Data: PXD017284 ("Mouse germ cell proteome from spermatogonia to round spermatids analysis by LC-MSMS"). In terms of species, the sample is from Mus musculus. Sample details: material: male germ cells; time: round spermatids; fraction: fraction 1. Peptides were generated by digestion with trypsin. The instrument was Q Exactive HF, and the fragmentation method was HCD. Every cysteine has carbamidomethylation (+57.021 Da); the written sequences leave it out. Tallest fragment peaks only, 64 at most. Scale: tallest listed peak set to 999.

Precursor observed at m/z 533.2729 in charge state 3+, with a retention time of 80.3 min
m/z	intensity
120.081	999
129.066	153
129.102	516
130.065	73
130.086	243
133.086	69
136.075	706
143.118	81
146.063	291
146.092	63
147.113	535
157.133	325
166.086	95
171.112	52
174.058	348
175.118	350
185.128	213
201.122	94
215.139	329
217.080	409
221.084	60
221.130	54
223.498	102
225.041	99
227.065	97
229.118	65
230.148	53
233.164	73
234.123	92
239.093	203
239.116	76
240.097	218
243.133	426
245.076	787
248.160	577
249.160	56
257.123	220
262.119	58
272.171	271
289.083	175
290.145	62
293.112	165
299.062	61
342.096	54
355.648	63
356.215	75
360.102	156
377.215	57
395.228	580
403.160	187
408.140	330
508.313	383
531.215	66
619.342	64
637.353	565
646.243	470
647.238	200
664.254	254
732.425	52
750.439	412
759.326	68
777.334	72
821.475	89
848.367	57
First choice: QQYEDLALEIFTK
Probability correct: 0.99
Mass error: -4.2 ppm
Share of listed intensity explained: 76%
Cleavages seen: 9 of 12
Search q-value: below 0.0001
Protein match: WD repeat-containing protein 35 (Wdr35, Q8BND3)
Protein positions: 1103-1115
Measured neutral mass: 1596.797 Da
Assignments: 120.081 immonium F, 129.102 y1-18, 130.086 y1-17, 136.075 immonium Y, 147.113 y1, 157.133 LA-28 internal, 185.128 LA internal, 201.122 DL-28 internal, 215.139 LE-28 internal, 217.080 ED-28 internal, 227.065 ED-18 internal, 229.118 DL internal, 230.148 y2-18, 239.116 b2-18, 240.097 b2-17, 243.133 LE internal, 245.076 ED internal, 248.160 y2, 257.123 b2, 293.112 YE internal, 356.215 LEI internal, 377.215 y3-18, 395.228 y3, 403.160 b3-17, 408.140 YED internal, 508.313 y4, 531.215 b4-18, 619.342 y5-18, 637.353 y5, 646.243 b5-18, 664.254 b5, 732.425 y6-18, 750.439 y6, 759.326 b6-18, 777.334 b6, 821.475 y7, 848.367 b7